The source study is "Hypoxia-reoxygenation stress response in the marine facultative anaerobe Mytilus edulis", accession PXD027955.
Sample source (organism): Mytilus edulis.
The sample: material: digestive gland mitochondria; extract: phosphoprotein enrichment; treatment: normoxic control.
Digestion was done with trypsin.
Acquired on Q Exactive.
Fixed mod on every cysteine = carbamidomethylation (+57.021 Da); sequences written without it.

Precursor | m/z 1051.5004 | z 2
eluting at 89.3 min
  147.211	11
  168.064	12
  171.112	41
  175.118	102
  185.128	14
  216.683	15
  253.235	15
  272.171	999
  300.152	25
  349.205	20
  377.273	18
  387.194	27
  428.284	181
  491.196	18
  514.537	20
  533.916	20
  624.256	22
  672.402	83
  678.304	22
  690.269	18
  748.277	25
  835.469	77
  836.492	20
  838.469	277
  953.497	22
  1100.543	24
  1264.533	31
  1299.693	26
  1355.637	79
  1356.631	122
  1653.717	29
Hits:
  GLELGQM[+15.9949]QEM[+15.9949]DPQIIDPR (confidence 90%)
PTMs: oxidation on M7 and oxidation on M10
Elemental formula: C87H144N24O32S2
Error: +2.0 ppm
Bond coverage: 8 of 17
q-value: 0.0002
Observed mass: 2100.986 Da
Order not fixed by the main ion series: G1-L2, L4-E9, P12-I15
Explained peaks: 171.112 (b2); 175.118 (y1); 272.171 (y2); 300.152 (b3); 387.194 (y3); 838.469 (y7); 953.497 (y8); 1100.543 (y9); 1264.533 (b11)